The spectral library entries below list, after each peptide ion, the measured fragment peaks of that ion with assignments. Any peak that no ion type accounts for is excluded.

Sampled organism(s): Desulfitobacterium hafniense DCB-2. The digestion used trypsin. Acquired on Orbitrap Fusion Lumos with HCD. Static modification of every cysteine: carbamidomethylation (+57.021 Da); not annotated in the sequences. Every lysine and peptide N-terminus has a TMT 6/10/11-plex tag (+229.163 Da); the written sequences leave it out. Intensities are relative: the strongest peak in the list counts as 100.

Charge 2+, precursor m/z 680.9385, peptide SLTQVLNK
101.0720  1% Imm-Q, 200.1411  2% int QV-28, 228.1362  2% int QV, 230.1155  5% int TQ, 230.1721  100% cleaved tag,
289.2100  13% a1, 317.2053  37% b1, 325.1900  2% int LTQ-18, 329.1849  4% int TQV, 343.2008  2% int LTQ,
376.2795  28% y1, 402.2954  13% a2, 412.2793  4% b2-18, 430.2906  25% b2, 442.2710  2% int LTQV,
473.2968  4% y2-17, 490.3237  29% y2, 503.3449  4% a3, 513.3290  4% b3-18, 531.3394  26% b3,
603.4086  35% y3, 631.4039  12% a4, 641.3881  10% b4-18, 659.3987  58% b4, 671.9330  6% parent-18^2+,
672.4248  8% parent-17^2+, 702.4779  23% y4, 730.4730  14% a5, 740.4589  2% b5-18, 758.4681  42% b5,
813.5107  4% y5-17, 830.5374  11% y5, 843.5576  2% a6, 853.5429  1% b6-18, 871.5530  20% b6,
913.5750  2% y6-18, 914.5598  1% y6-17, 931.5858  20% y6, 957.6031  2% a7, 985.5965  11% b7,
1044.6708  8% y7
How sure: 0.99

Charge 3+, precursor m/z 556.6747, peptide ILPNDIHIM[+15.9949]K
110.0724  50% Imm-H, 212.1052  3% int PN, 223.1577  21% int IH-28, 230.1727  24% cleaved tag, 251.1530  21% int IH,
315.2631  9% a1, 327.1335  14% int PND, 343.2584  25% b1, 355.2358  13% y4-64^2+, 364.2383  3% int IHI,
376.2804  16% y1, 387.2354  15% y4^2+, 411.7787  2% y5-64^2+, 428.3488  3% a2, 440.2190  6% int LPND,
443.7782  5% y5^2+, 456.3440  51% b2, 459.3185  68% y2-64, 505.3069  2% y2-18, 516.8119  10% b7^2+,
523.3177  17% y2, 535.3428  3% parent-64^3+, 572.4039  52% y3-64, 574.8418  3% y8-64^2+, 575.3435  4% y8-64^2+ isotope,
577.2797  2% int PNDIH, 606.8412  2% y8^2+, 607.3423  3% y8^2+ isotope, 636.4029  16% y3, 639.4469  1% a4,
667.4420  6% b4, 690.3651  2% int PNDIHI, 709.4644  13% y4-64, 765.4443  2% b5-17, 773.4634  4% y4,
782.4698  100% b5, 867.5601  3% a6, 895.5552  32% b6, 1032.6155  1% b7, 1033.6184  1% b7 isotope,
1148.6757  1% y8-64, 1149.6786  1% y8-64 isotope
How sure: 0.99